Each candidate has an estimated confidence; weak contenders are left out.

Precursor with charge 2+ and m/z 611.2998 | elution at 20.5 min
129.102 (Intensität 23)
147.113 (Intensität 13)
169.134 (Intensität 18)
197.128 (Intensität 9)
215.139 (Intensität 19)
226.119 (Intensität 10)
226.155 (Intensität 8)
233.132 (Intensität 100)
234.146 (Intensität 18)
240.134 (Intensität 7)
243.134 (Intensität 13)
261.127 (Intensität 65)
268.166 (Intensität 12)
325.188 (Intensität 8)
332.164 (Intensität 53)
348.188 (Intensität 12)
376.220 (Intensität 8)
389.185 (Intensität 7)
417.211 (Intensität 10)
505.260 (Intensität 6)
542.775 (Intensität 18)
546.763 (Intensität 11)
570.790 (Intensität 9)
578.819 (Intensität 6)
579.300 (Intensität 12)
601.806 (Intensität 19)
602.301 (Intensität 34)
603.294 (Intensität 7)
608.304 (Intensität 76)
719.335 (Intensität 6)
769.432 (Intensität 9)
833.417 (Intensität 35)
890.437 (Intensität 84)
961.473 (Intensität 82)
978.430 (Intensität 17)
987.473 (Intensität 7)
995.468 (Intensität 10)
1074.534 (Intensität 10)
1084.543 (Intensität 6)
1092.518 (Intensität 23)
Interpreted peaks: 147.113 [y1]; 234.146 [y2]; 348.188 [y4]; 608.304 [y6]; 833.417 [y8]; 417.211 [y8++]; 890.437 [y9]; 961.473 [y10]; 261.127 [b2]; 332.164 [b3]; 389.185 [b4]; 129.102 [y1-H2O]; 719.335 [y7-NH3]; 197.128 [b2-CH4SO]; 268.166 [b3-CH4SO]; 325.188 [b4-CH4SO]; 233.132 [a2]; 579.300 [parent-CH4SO++]; 602.301 [parent-H2O++]; 226.119 [internal-PQ]
Proposed peptides:
- M(+15.99)LAGPQPYGGSK (0.99)
Modified residues: oxidation on M1 | Calculated monoisotopic mass: 1220.5860 Da | Explained intensity: 74% | Bonds covered: 7 of 11 | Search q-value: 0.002 | Precursor neutral mass: 1220.585 Da | Cleavage: one end was not made by the enzyme

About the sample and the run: Sample conditions: run type: standard; material: synthetic tryptic peptide pool. The fragmentation method was HCD, and the measurements were made on Orbitrap Fusion ETD. Source: synthetic peptides.